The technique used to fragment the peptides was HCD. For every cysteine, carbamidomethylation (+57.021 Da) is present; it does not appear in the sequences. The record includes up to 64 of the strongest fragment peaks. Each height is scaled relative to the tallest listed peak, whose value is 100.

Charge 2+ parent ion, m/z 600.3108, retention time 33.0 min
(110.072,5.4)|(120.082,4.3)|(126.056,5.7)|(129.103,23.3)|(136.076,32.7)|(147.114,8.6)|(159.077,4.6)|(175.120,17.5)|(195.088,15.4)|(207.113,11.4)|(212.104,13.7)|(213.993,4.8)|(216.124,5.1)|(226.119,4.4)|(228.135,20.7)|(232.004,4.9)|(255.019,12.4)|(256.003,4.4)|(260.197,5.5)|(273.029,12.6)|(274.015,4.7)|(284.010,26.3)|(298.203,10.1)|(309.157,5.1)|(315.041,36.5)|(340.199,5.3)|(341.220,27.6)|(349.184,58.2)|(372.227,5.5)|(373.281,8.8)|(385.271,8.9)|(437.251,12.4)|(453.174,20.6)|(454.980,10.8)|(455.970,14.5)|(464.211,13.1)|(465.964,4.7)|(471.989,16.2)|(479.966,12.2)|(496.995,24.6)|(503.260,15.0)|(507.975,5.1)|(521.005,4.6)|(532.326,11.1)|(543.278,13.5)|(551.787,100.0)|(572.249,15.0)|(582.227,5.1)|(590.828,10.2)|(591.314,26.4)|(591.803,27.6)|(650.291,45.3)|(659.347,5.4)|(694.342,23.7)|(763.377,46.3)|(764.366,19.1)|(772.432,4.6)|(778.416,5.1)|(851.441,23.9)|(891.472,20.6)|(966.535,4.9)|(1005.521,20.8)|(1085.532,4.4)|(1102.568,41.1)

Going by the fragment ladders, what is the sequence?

The precursor ion (m/z 600.3108, charge 2+) has a neutral mass of 1198.607 Da.

Stepping through the y ions from the C-terminus, beginning from water plus a proton (19.018):
y1 175.120: +156.102 = R
y3 349.184: +174.064 = maybe S + S
y4 464.211: +115.027 = D
y5 650.291: +186.080 = W
y6 763.377: +113.086 = L/I
y7 891.472: +128.095 = K
y8 1005.521: +114.049 = N
y9 1102.568: +97.047 = P
MH+ exceeds the last y ion by 97.05, corresponding to P

The b ladder begins at 1.007 (a proton) and is read from the N-terminus:
b 309.157: +308.150 = a gap, not read here
b 437.251: +128.094 = K
b 851.441: +414.190 = a gap, not read here
End of the b ladder to MH+ - H2O: 330.16 = a gap, not read here

Result: PPNKLWD<174.064>R, incomplete where a mass is shown. Read L as L or I.

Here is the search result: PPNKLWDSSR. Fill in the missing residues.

- SS: calculated 174.064, observed 174.064
The peptide's calculated mass is 1198.609 Da.

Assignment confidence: secure, 99%
Ion assignments:
  175.120 y1
  212.104 PN internal
  309.157 b3
  340.199 PNK internal
  349.184 y3
  437.251 b4
  464.211 y4
  503.260 y8 2+
  532.326 b5-H2O
  543.278 y9-NH3 2+
  551.787 y9 2+
  591.314 p-H2O 2+
  591.803 p-NH3 2+
  650.291 y5
  763.377 y6
  851.441 b7
  891.472 y7
  1005.521 y8
  1085.532 y9-NH3
  1102.568 y9